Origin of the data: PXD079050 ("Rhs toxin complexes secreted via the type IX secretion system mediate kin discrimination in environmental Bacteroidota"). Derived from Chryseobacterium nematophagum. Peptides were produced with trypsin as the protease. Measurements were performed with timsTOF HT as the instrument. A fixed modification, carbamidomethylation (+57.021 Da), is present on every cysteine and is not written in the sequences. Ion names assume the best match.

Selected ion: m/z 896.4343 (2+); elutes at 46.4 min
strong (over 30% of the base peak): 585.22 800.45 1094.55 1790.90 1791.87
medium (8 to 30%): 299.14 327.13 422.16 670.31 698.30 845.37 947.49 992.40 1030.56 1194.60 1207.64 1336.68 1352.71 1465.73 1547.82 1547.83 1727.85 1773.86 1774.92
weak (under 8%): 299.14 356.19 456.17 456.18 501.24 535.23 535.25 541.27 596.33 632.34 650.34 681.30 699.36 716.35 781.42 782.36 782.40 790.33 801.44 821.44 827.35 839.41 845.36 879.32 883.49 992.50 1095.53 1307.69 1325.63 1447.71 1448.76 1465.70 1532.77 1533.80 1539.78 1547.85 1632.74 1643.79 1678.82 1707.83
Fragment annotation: y7 (800.45); y8 +M[Oxidation] (947.49); y9 +F (1094.55); y10 +I (1207.64); y11 +E (1336.68); y12 +E (1465.73); b2 +YY (327.13); b3 +E (456.17); b4 +E (585.22); b5 +I (698.30); b6 +F (845.37); b7 +M[Oxidation] (992.40); y8-CH4SO (883.49); y9-CH4SO (1030.56); y12-H2O (1447.71); b6-H2O (827.35); a2 (299.14); a5 (670.31); internal-YEE (422.16)
Peptide call: YYEEIFM[Oxidation]PNSELIK (fairly confident, 90%)
Molecular formula: C83H122N16O26S
Monoisotopic mass: 1790.8437 Da
Mass error: +5.8 ppm
Explained intensity: 45%
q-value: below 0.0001
Observed mass: 1790.854 Da
Residues the ladder does not order: P8-K14